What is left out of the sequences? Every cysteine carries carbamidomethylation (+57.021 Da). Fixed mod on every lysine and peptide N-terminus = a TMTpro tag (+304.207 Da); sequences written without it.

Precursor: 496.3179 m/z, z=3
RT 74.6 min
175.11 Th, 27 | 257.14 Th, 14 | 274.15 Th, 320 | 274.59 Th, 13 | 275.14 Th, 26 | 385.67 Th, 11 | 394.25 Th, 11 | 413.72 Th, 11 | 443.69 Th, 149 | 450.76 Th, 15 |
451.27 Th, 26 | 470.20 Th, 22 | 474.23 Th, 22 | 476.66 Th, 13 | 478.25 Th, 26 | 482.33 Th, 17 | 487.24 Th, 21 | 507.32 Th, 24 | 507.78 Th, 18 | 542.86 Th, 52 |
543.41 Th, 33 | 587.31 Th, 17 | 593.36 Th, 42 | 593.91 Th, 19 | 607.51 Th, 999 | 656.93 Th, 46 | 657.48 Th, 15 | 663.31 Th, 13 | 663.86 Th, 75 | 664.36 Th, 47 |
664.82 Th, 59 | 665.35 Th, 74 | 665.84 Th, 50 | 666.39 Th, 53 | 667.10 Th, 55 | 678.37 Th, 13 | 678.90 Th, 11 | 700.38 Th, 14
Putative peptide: RVVQLLAEVR [99%]
Modified residues: only the fixed ones
Mass error: +0.2 ppm
Intensity explained: 60%
Bonds covered: 4 of 9
Taxon: Streptomyces formicae
Measured neutral mass: 1485.932 Da
Residues whose order the peaks leave open: R1-L6
Explained peaks:
| m/z | ion |
|---|---|
| 175.11 | y1+ |
| 274.15 | y2+ |
| 474.23 | y4+ |
| 507.32 | b6++ |
| 542.86 | b7++ |
| 607.51 | b8++ |
| 656.93 | b9++ |

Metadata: Source organism: Streptomyces formicae. The peptides come from proteins digested with trypsin. Mass spectrometer: Orbitrap Eclipse. Fragmentation method: CID. MS2 resolution: low (0.5 m/z tolerance).